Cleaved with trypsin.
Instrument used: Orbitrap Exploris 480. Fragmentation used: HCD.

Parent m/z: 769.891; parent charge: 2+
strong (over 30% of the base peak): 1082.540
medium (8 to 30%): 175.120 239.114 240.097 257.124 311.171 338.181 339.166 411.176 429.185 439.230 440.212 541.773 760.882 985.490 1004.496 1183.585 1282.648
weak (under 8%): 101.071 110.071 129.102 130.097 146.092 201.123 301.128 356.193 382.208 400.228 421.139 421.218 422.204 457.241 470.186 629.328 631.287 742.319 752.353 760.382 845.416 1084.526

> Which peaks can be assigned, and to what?
ion	m/z
a1	101.07
y1	175.12
internal VT	201.12
b2-H2O	239.11
b2-NH3	240.10
b2	257.12
b3-H2O	338.18
b3-NH3	339.17
b3	356.19
y3	400.23
b4-H2O	439.23
b4-NH3	440.21
b4	457.24
y9++	541.77
y5	629.33
y6	760.38
parent-H2O++	760.88
y8	985.49
y9	1082.54
y10	1183.59
y11	1282.65

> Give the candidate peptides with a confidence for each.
{"QQVTPPQMQTPQR": "firm, 99%"}

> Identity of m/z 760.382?
You are looking at y6 at m/z 760.382, which corresponds to the last 6 residues (MQTPQR), charge 1+.